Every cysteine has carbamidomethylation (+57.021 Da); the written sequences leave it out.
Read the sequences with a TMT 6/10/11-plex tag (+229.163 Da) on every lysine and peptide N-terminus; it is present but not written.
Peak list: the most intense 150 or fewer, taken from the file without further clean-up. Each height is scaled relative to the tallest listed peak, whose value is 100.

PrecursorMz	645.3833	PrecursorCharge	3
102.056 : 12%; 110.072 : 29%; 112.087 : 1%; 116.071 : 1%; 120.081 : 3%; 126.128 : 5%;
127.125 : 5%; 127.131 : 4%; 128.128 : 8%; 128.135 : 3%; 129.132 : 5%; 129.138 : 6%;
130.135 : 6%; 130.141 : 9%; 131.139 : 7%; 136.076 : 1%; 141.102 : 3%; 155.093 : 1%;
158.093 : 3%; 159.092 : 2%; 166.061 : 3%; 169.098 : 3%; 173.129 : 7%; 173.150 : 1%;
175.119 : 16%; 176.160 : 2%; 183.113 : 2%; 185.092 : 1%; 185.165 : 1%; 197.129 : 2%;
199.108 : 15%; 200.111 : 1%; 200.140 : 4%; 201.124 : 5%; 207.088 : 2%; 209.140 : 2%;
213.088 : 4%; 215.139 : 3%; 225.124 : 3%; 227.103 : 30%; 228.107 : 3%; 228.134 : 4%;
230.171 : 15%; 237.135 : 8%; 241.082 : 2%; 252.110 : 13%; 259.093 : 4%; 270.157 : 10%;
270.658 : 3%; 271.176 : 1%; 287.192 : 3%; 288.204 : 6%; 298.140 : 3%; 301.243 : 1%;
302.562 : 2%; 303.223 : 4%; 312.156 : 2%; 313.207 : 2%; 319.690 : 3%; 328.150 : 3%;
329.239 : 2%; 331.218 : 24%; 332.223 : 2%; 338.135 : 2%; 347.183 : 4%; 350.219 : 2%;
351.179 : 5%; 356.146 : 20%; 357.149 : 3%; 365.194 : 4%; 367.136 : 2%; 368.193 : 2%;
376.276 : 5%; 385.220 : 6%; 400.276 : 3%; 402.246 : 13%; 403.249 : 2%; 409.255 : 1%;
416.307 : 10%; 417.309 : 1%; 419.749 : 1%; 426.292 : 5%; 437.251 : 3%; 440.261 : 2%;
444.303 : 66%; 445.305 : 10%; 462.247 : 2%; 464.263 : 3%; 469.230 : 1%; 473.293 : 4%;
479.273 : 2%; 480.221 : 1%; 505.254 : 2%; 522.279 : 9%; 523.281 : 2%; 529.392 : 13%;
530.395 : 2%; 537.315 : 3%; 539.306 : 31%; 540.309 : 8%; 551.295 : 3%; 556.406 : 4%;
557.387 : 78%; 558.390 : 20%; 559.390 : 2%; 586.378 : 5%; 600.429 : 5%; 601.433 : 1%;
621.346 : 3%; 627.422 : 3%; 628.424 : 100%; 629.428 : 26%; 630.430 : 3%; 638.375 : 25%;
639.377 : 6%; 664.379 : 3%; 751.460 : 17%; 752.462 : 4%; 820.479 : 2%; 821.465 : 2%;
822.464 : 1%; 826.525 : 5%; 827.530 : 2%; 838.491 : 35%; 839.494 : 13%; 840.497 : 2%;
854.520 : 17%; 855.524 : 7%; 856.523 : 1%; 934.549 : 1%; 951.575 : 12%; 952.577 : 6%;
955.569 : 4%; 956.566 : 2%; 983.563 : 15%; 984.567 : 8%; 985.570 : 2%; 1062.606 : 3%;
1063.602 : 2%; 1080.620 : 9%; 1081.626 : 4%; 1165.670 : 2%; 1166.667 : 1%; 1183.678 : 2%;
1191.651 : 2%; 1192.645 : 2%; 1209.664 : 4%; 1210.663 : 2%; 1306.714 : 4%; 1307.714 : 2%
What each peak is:
| m/z | ion |
|---|---|
| 175.119 | y(1) |
| 288.204 | y(2) |
| 402.246 | y(3) |
| 539.306 | y(4) |
| 270.157 | y(4) 2+ |
| 638.375 | y(5) |
| 319.690 | y(5) 2+ |
| 751.460 | y(6) |
| 838.491 | y(7) |
| 419.749 | y(7) 2+ |
| 951.575 | y(8) |
| 1080.620 | y(9) |
| 1209.664 | y(10) |
| 1306.714 | y(11) |
| 331.218 | b(1) |
| 444.303 | b(2) |
| 557.387 | b(3) |
| 628.424 | b(4) |
| 854.520 | b(6) |
| 983.563 | b(7) |
| 1183.678 | b(9) |
| 158.093 | y(1)-NH3 |
| 271.176 | y(2)-NH3 |
| 385.220 | y(3)-NH3 |
| 522.279 | y(4)-NH3 |
| 621.346 | y(5)-NH3 |
| 820.479 | y(7)-H2O |
| 821.465 | y(7)-NH3 |
| 934.549 | y(8)-NH3 |
| 1062.606 | y(9)-H2O |
| 1191.651 | y(10)-H2O |
| 426.292 | b(2)-H2O |
| 1165.670 | b(9)-H2O |
| 303.223 | a(1) |
| 416.307 | a(2) |
| 529.392 | a(3) |
| 600.429 | a(4) |
| 826.525 | a(6) |
| 955.569 | a(7) |
| 141.102 | int. AP-CO |
| 169.098 | int. AP |
| 173.129 | int. LS-CO |
| 183.113 | int. LS-H2O |
| 199.108 | int. PE-CO |
| 200.140 | int. NL-CO |
| 201.124 | int. LS |
| 209.140 | int. VH-CO |
| 227.103 | int. PE |
| 228.134 | int. NL |
| 237.135 | int. VH |
| 241.082 | int. EE-H2O |
| 252.110 | int. HN |
| 259.093 | int. EE |
| 298.140 | int. APE |
| 338.135 | int. PEE-H2O |
| 350.219 | int. LVH |
| 351.179 | int. VHN |
| 356.146 | int. PEE |
| 365.194 | int. HNL |
| 437.251 | int. SLVH |
| 464.263 | int. LVHN |
| 469.230 | int. PEEL |
| 102.056 | Imm-E |
| 110.072 | Imm-H |
| 112.087 | Imm-R-NH3 |
| 230.171 | intact tag |
| 126.128 | tag reporter |
| 127.125 | tag reporter |
| 127.131 | tag reporter |
| 128.128 | tag reporter |
| 128.135 | tag reporter |
| 129.132 | tag reporter |
| 129.138 | tag reporter |
| 130.135 | tag reporter |
| 130.141 | tag reporter |
| 131.139 | tag reporter |
| 200.111 | int. PE-CO M+1 |
| 228.107 | int. PE M+1 |
| 270.658 | y(4) 2+ M+1 |
| 332.223 | b(1) M+1 |
| 357.149 | int. PEE M+1 |
| 403.249 | y(3) M+1 |
| 417.309 | a(2) M+1 |
| 445.305 | b(2) M+1 |
| 523.281 | y(4)-NH3 M+1 |
| 530.395 | a(3) M+1 |
| 540.309 | y(4) M+1 |
| 558.390 | b(3) M+1 |
| 559.390 | b(3) M+2 |
| 601.433 | a(4) M+1 |
| 629.428 | b(4) M+1 |
| 630.430 | b(4) M+2 |
| 639.377 | y(5) M+1 |
| 752.462 | y(6) M+1 |
| 822.464 | y(7)-NH3 M+1 |
| 827.530 | a(6) M+1 |
| 839.494 | y(7) M+1 |
| 840.497 | y(7) M+2 |
| 855.524 | b(6) M+1 |
| 856.523 | b(6) M+2 |
| 952.577 | y(8) M+1 |
| 956.566 | a(7) M+1 |
| 984.567 | b(7) M+1 |
| 985.570 | b(7) M+2 |
| 1063.602 | y(9)-H2O M+1 |
| 1081.626 | y(9) M+1 |
| 1166.667 | b(9)-H2O M+1 |
| 1192.645 | y(10)-H2O M+1 |
| 1210.663 | y(10) M+1 |
| 1307.714 | y(11) M+1 |
Sequence: TLIAPEELSLVHNLR (high)
PTMs: only the fixed ones; Chemical formula: C84[13C]4H149N22[15N]O25; Calculated mass: 1933.1200 Da; Precursor mass error: +4.2 ppm; Intensity explained: 91%; Cleavages seen: 14 of 14; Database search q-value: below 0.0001; Source protein: Small ribosomal subunit protein mS29 (Dap3, Q9ER88); Precursor neutral mass: 1933.128 Da; Order not fixed by the main ion series: none

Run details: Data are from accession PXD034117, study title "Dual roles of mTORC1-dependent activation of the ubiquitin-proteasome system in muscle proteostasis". Taxonomy: Mus musculus. Sample details: material: skeletal muscle. The proteins were cleaved with trypsin. For these measurements the instrument was Q Exactive HF.